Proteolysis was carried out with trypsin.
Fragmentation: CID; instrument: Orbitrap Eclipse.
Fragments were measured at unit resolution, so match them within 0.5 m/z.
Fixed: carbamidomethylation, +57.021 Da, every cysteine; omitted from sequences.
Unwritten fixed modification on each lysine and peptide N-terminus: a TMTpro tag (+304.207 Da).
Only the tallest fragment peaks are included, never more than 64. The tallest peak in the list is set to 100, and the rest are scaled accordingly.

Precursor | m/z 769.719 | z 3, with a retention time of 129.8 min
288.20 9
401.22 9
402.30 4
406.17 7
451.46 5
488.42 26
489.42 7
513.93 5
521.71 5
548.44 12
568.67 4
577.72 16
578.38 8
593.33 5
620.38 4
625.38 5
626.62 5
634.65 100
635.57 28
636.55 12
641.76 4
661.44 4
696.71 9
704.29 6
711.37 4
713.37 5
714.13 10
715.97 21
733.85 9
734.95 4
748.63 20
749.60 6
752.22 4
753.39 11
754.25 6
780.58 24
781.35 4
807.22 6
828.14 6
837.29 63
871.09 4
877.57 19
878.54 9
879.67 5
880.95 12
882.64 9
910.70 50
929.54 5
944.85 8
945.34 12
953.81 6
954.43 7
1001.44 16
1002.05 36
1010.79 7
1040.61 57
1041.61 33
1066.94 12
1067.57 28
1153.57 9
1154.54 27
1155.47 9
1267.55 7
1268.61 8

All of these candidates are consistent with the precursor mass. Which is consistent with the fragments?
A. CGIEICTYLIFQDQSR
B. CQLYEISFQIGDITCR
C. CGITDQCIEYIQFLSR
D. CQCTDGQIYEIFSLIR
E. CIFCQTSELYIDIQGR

CQCTDGQIYEIFSLIR, listed as D. How many b and y ions match? 5 for A, 1 for B, 2 for C, 14 for D and 3 for E.

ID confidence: very strong
Peak identities: y2 (288.20) | y3 (401.22) | y4 (488.42) | y4 iso1 (489.42) | y9++ or b7++ (577.72) | b2 (593.33) | b8-H2O++ (625.38) | b8++ (634.65) | b9++ (715.97) | y6 (748.63) | y6 iso1 (749.60) | b3 (753.39) | b3 iso1 (754.25) | b10++ (780.58) | b11++ (837.29) | y7 (877.57) | y7 iso1 (878.54) | b12++ (910.70) | b14-H2O++ (1001.44) | y8 (1040.61) | y8 iso1 (1041.61) | b15++ (1066.94) | y9 (1153.57) | b7 (1154.54) | b7 iso1 (1155.47) | b8 (1267.55)